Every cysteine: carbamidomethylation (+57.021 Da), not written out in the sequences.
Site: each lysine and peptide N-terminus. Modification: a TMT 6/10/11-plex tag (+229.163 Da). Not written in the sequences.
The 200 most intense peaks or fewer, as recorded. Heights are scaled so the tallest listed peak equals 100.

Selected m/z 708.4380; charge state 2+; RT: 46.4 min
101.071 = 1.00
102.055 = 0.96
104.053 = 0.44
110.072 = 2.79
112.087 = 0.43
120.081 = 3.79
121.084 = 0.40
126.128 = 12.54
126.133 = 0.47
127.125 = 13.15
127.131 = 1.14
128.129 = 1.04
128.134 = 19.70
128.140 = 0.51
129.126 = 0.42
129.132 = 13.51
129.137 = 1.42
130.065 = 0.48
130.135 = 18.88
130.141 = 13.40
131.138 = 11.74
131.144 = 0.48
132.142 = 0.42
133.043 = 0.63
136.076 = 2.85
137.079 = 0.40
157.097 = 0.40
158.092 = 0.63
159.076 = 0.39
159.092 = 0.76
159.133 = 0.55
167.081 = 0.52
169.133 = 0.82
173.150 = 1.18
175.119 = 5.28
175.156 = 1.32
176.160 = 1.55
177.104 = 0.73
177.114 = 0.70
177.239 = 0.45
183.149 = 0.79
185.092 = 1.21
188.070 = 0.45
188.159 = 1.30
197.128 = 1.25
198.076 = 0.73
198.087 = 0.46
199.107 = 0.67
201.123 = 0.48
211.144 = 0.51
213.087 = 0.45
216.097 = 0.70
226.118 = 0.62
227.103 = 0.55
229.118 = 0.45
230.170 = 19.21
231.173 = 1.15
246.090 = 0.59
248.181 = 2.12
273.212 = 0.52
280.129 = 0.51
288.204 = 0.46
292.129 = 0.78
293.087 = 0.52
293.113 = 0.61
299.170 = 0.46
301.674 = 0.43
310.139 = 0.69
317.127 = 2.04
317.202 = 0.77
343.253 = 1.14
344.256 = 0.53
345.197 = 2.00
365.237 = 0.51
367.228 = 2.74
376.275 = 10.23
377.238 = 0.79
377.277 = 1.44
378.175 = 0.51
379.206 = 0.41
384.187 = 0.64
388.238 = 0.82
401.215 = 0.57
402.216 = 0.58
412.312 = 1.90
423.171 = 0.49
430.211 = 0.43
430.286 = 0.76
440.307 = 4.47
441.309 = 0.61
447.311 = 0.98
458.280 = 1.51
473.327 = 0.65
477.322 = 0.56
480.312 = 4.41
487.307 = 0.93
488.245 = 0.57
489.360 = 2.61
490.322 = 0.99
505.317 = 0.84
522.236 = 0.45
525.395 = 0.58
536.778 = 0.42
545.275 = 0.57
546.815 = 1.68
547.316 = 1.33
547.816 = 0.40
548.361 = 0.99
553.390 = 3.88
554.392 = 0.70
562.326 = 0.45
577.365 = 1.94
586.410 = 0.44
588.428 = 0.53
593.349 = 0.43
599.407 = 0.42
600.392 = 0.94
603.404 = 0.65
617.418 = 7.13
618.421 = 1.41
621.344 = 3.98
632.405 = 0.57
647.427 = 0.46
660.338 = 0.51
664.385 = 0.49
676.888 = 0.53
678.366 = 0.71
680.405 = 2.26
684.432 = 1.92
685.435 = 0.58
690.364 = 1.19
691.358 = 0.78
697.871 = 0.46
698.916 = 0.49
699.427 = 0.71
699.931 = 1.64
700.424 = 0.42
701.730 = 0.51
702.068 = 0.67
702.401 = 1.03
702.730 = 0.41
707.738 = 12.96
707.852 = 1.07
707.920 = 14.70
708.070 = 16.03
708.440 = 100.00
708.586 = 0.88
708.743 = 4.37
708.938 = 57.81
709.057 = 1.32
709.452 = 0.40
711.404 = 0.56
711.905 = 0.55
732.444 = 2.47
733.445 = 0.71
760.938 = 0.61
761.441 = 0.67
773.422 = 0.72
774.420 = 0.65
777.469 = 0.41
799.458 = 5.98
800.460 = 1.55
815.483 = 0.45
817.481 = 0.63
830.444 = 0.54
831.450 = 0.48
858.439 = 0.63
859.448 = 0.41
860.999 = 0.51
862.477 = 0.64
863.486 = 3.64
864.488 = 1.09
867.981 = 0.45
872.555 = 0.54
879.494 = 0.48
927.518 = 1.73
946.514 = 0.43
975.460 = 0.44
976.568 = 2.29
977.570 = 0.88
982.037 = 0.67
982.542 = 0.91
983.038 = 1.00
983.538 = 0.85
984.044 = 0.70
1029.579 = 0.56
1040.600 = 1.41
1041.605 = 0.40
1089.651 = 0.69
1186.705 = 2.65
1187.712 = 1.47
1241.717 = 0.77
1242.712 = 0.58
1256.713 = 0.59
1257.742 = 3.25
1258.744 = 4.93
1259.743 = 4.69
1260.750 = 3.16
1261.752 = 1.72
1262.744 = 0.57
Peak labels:
prec++	708.440
prec++ 13C	708.938
reporter	128.134
cleaved tag	230.170
reporter	130.135
reporter	129.132
reporter	130.141
reporter	127.125
reporter	126.128
reporter	131.138
y1	376.275
y3	617.418
b5	799.458
b2	440.307
b3	553.390
y5	863.486
y2	489.360
y4	732.444
y6	976.568
b4	684.432
a2	412.312
b6	927.518
prec-NH3++	699.931
b5 13C	800.460
y1 13C	377.277
reporter	129.137
y3 13C	618.421
b7	1040.600
cleaved tag 13C	231.173
reporter	127.131
y5 13C	864.488
reporter	128.129
immonium Q	101.071
y3-NH3	600.392
y6 13C	977.570
y4 13C	733.445
prec-H2O++	699.427
b3 13C	554.392
y7	1089.651
b2 13C	441.309
a3	525.395
b4 13C	685.435
reporter	128.140
reporter	131.144
reporter	126.133
immonium M	104.053
reporter 13C	132.142
reporter	129.126
y3-H2O	599.407
b7 13C	1041.605
Likeliest peptide: PLLMDQLK [confident, 99%]
Mods: only the fixed ones
Molecular formula: C59[13C]8H116N12[15N]2O16S
Precursor error: -0.6 ppm
Matched intensity: 65%
Cleavages seen: 7 of 7
Organism: Oceanidesulfovibrio marinus
Precursor neutral mass: 1414.861 Da

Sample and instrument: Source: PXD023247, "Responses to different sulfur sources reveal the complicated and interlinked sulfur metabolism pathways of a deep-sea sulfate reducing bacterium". The sample was obtained from Oceanidesulfovibrio marinus. Proteins were cut into peptides with trypsin. Data were collected with HCD fragmentation on Q Exactive Plus.